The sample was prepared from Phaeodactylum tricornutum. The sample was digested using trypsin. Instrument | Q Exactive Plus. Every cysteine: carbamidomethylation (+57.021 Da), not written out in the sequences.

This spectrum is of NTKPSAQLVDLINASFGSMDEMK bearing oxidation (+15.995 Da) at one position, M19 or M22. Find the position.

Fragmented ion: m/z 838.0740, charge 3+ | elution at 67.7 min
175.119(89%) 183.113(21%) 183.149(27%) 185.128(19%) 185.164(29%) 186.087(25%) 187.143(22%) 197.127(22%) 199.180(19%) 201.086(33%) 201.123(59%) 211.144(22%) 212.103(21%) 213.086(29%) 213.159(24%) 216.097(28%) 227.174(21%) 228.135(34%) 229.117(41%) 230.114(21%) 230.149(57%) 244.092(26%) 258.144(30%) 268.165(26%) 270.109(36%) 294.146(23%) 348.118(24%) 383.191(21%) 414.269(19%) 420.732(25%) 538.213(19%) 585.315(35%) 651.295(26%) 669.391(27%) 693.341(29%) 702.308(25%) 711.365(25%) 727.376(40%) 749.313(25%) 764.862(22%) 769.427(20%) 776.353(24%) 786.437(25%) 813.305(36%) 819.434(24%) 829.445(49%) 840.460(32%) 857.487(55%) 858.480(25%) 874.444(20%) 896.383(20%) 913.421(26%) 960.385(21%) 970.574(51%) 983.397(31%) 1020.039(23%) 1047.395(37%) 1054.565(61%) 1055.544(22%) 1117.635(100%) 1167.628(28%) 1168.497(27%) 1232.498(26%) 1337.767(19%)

It is on M22, making the peptide NTKPSAQLVDLINASFGSMDEM[+15.9949]K. M22 fits y3^2 at 212.103, y2 at 294.146 and y4 at 538.213; the alternative, M19, fails to.

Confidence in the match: confident
What each peak is: y3^2 at 212.10 | b2 at 216.10 | y2-64 at 230.15 | y2 at 294.15 | b8^2 at 420.73 | y4 at 538.21 | b7 at 727.38 | y7-64 at 749.31 | y7 at 813.31 | b8 at 840.46 | y8-64 at 896.38 | y8 at 960.39 | y9 at 1047.40 | b10 at 1054.57 | b11 at 1167.63 | y11-64 at 1168.50 | y11 at 1232.50